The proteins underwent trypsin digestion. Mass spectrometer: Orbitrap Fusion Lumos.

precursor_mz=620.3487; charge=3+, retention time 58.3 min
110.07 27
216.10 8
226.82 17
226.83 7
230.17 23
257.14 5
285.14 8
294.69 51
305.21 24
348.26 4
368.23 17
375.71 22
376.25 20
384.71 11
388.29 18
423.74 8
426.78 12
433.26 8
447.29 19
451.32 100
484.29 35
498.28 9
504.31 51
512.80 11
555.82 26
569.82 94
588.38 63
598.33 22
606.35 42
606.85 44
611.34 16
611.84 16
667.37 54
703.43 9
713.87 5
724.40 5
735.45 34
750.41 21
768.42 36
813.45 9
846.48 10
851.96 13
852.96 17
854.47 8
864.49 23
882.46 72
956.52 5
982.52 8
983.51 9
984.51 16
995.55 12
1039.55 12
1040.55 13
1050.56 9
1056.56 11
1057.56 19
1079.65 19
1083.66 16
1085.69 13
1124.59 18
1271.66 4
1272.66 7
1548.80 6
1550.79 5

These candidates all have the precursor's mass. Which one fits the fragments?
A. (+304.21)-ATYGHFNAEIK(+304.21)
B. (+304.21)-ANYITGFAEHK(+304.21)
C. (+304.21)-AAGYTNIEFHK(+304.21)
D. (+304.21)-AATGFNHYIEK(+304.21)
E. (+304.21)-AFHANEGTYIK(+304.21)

The answer is C, (+304.21)-AAGYTNIEFHK(+304.21). Match counts for b and y ions: 2 for A, 5 for B, 15 for C, 3 for D and 2 for E.

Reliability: very high
Peak assignments:
mz,ion
110.07,immonium H
216.10,internal-TN
257.14,internal-FH-CO
285.14,internal-FH
294.69,y2 2+
305.21,whole tag
348.26,a1
368.23,y3 2+
376.25,b1
423.74,y4-H2O 2+
447.29,b2
451.32,y1
504.31,b3
588.38,y2
667.37,b4
735.45,y3
750.41,b5-H2O
768.42,b5
846.48,y4-H2O
854.47,a6
864.49,y4
882.46,b6
995.55,b7
1124.59,b8
1271.66,b9
1272.66,b9 isotope